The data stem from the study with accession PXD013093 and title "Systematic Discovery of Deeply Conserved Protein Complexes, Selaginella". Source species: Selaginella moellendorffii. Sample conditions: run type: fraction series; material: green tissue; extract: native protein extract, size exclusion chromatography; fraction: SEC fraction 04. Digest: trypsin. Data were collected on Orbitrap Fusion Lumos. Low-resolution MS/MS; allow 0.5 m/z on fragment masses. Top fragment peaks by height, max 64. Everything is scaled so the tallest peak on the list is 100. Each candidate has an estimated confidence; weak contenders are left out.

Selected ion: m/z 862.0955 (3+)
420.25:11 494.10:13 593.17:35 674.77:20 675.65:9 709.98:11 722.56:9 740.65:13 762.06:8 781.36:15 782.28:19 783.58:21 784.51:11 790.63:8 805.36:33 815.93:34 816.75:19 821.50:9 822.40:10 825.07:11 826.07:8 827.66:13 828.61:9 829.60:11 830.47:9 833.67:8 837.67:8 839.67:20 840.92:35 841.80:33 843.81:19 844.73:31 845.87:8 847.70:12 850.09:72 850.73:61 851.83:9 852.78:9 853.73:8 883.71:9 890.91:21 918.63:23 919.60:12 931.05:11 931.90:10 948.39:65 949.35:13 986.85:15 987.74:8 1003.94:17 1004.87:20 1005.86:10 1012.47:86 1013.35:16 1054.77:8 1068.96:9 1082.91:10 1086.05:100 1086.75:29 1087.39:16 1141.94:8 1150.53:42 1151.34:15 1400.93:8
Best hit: GDIEFQDVDFAYPARPEVQIFK (99%)
Modified residues: none; Theoretical neutral mass: 2583.2646 Da; Bond coverage: 10 of 21; Observed mass: 2583.265 Da
What each peak is: y10^2 (593.17); y11^2 (674.77); y12^2 (709.98); y13^2 (783.58); b7 (805.36); y14^2 (840.92); y15^2 (890.91); y16^2 (948.39); y17^2 (1012.47); y18^2 (1086.05); y19-NH3^2 (1141.94); y19^2 (1150.53)